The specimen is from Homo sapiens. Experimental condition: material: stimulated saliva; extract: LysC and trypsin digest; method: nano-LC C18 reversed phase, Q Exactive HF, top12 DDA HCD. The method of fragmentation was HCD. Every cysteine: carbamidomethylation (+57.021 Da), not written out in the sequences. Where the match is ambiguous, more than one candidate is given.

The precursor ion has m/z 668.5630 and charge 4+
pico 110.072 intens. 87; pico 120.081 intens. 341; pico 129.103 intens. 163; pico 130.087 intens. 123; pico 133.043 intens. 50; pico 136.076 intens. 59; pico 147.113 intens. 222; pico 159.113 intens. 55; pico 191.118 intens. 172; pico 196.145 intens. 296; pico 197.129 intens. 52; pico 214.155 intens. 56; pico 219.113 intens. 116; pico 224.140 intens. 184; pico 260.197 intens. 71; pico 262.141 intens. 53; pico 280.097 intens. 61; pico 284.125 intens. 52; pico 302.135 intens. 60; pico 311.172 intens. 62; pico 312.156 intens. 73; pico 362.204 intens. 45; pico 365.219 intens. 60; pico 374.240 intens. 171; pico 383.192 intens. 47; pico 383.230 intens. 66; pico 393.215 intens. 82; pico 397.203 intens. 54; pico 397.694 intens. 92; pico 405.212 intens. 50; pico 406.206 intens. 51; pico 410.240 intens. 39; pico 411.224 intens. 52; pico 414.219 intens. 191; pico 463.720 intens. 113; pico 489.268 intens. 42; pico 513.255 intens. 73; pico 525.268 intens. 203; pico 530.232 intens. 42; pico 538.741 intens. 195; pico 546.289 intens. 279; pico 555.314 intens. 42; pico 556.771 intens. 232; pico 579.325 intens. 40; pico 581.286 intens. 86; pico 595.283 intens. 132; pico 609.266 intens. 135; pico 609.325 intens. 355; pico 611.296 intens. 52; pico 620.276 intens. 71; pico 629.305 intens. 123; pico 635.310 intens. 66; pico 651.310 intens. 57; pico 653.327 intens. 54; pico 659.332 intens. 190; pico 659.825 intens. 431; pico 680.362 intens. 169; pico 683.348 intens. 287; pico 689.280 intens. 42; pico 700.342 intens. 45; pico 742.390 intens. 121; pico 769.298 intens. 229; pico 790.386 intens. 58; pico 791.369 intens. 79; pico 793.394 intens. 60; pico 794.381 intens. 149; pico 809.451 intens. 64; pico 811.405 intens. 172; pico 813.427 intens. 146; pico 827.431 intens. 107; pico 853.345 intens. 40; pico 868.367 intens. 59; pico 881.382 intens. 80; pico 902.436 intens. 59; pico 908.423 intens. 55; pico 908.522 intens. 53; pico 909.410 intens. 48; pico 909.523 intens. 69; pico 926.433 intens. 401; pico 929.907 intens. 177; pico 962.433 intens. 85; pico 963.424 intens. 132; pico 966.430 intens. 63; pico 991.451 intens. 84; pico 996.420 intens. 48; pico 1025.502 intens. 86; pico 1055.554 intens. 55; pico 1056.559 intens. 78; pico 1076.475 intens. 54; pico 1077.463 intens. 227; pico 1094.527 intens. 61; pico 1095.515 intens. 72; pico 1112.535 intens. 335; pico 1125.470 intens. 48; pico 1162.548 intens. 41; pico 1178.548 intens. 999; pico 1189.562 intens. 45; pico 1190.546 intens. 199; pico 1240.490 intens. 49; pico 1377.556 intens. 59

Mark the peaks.
147.113 -> y1 +K, 362.204 -> y4 +TGG, 609.266 -> y6 +SC, 769.298 -> y7 +C, 868.367 -> y8 +V, 996.420 -> y10 +GA, 1125.470 -> y11 +E, 1240.490 -> y12 +D, 1377.556 -> y13 +H, 689.280 -> y13^2, 881.382 -> y17^2, 929.907 -> y18^2 +P, 620.276 -> y18^3, 530.232 -> b5, 629.305 -> b6 +V, 742.390 -> b7 +L, 813.427 -> b8 +A, 902.436 -> b18^2, 129.103 -> y1-H2O, 130.087 -> y1-NH3, 611.296 -> b6-H2O, 110.072 -> H immonium, 133.043 -> C(cam) immonium, 136.076 -> Y immonium

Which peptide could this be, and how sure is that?
YAHGTVLAPGEVVHDEGAVCSCTGGK
Probability: 0.99

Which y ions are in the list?
y1, y4, y6, y7, y8, y10, y11, y12, y13, y17 and y18.